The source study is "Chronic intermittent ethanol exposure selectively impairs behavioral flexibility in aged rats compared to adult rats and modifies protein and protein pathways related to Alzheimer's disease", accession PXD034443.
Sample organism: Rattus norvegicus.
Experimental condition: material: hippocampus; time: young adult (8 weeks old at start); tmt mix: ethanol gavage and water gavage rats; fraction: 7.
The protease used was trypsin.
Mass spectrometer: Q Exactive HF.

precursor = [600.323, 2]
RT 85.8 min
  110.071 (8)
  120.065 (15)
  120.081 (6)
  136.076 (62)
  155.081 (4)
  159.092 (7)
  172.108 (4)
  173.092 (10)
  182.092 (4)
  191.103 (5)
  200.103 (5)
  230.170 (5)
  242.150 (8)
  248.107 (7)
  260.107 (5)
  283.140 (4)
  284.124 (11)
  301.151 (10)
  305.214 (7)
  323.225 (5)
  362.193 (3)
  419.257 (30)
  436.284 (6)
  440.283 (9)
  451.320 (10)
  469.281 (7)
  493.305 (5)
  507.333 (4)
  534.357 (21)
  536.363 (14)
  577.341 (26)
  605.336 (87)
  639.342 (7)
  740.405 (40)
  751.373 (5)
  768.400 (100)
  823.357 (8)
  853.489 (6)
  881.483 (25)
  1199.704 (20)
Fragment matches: 120.065: y1 | 136.076: Y immonium | 159.092: W immonium | 172.108: internal QA-CO | 173.092: y2-H2O | 191.103: y2 | 200.103: internal QA | 242.150: internal IQ | 301.151: y3-H2O | 305.214: tag ion | 419.257: b1 | 577.341: a2 | 605.336: b2 | 740.405: a3 | 751.373: b3-NH3 | 768.400: b3 | 853.489: a4 | 881.483: b4
Peptide: [TMTpro]-NWYIQAT (99%)
Calculated monoisotopic mass: 1198.6307 Da
Matched intensity: 72%
Cleavages seen: 6 of 6
Termini: one end was not made by the enzyme